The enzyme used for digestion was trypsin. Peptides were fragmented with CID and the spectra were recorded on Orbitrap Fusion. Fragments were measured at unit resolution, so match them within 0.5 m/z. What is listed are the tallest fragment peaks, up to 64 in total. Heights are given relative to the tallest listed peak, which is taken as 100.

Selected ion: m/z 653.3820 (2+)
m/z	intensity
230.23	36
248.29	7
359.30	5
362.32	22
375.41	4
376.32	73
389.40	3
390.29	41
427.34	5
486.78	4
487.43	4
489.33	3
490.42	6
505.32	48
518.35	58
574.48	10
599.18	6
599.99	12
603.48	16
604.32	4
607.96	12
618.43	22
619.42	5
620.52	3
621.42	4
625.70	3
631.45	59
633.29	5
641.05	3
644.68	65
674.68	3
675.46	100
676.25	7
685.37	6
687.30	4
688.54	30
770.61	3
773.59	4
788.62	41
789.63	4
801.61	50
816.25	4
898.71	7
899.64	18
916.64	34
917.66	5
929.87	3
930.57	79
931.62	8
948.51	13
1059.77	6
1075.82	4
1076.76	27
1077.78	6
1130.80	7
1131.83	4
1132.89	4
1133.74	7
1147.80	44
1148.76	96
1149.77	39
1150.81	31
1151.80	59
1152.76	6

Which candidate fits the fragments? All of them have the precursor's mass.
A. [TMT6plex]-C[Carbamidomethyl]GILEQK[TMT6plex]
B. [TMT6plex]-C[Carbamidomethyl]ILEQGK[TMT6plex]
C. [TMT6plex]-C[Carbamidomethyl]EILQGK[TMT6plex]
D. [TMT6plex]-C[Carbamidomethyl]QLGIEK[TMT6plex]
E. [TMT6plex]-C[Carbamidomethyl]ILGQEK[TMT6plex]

Candidate D. b and y ions with a match: 5 for A, 4 for B, 5 for C, 12 for D and 7 for E.

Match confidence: confident, 99%
Ion assignments:
359.30,y1-17
362.32,a1
376.32,y1
390.29,b1
487.43,y2-18
490.42,a2
505.32,y2
518.35,b2
603.48,a3
618.43,y3
619.42,y3 iso1
631.45,b3
644.68,prec-18^2
675.46,y4
688.54,b4
770.61,y5-18
773.59,a5
788.62,y5
789.63,y5 iso1
801.61,b5
898.71,y6-18
899.64,y6-17
916.64,y6
917.66,y6 iso1
930.57,b6
931.62,b6 iso1